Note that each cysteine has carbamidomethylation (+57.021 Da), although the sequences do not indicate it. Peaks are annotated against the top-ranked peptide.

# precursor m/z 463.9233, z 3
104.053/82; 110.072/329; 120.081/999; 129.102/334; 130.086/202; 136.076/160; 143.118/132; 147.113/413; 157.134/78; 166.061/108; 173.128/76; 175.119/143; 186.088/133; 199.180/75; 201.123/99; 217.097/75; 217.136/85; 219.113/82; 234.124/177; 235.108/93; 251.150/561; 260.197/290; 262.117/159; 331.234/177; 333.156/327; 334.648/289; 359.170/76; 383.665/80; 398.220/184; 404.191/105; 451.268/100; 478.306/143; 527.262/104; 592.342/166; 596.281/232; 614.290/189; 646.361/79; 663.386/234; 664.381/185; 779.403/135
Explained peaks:
y1+	147.113
y2+	260.197
y3+	331.234
y4+	478.306
y5+	592.342
y6+	663.386
b2+	251.150
b3+	398.220
b4+	527.262
b5+	614.290
y1-H2O+	129.102
y1-NH3+	130.086
y6-NH3+	646.361
b5-H2O+	596.281
internal-SL-CO	173.128
internal-AN	186.088
internal-SL	201.123
internal-FA	219.113
internal-NF-CO	234.124
internal-NF	262.117
internal-ANF	333.156
internal-ANFA	404.191
imm H	110.072
imm F	120.081
Proposed peptide: LHFESLANFALK
Confidence: secure, 99%
Modifications: none
Molecular formula: C66H100N16O17
Error: +2.0 ppm
Bonds covered: 10 of 11

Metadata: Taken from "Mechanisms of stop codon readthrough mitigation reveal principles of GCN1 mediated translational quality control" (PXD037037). Organisms in this study: Caenorhabditis elegans and Homo sapiens. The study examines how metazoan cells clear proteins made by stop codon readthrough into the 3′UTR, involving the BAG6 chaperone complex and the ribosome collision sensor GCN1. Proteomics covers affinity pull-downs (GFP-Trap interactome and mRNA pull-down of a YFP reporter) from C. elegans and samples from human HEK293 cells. Enzymatic digestion was performed using trypsin. Spectra were recorded on Q Exactive HF using HCD fragmentation.